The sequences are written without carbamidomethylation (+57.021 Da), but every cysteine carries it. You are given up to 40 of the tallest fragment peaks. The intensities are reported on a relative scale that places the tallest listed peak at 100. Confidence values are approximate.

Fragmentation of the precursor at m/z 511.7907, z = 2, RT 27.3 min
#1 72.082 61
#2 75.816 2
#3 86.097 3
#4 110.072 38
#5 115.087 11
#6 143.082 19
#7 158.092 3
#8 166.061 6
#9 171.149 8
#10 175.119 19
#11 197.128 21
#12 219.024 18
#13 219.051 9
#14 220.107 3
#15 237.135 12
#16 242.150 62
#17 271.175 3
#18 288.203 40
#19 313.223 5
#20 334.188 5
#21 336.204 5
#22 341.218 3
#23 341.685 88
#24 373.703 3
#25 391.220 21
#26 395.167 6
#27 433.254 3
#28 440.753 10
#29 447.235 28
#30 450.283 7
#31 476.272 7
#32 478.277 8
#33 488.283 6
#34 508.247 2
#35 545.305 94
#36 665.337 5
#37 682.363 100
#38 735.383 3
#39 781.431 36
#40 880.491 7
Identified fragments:
175.119 → y1
288.203 → y2
488.283 → y4
545.305 → y5
682.363 → y6
341.685 → y6++
781.431 → y7
391.220 → y7++
880.491 → y8
440.753 → y8++
476.272 → y9++
143.082 → b2
242.150 → b3
341.218 → b4
478.277 → b5
735.383 → b8
158.092 → y1-NH3
271.175 → y2-NH3
665.337 → y6-NH3
115.087 → a2
313.223 → a4
450.283 → a5
237.135 → int(VH)
336.204 → int(VVH)
395.167 → int(HGAE)
72.082 → V immonium
86.097 → L/I immonium
110.072 → H immonium
Proposed sequence: AAVVHGAELR (prob. 99%)
Molecular formula: C44H75N15O13
Calculated mass: 1021.5669 Da
Error: -0.0 ppm
Intensity explained: 86%
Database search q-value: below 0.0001

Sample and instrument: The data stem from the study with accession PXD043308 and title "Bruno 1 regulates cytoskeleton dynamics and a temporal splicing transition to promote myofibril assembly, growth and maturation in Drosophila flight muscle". The sample was prepared from Drosophila melanogaster. Experimental condition: material: flight muscle. The protein sample was treated with trypsin for digestion. Setup: Q Exactive HF, HCD.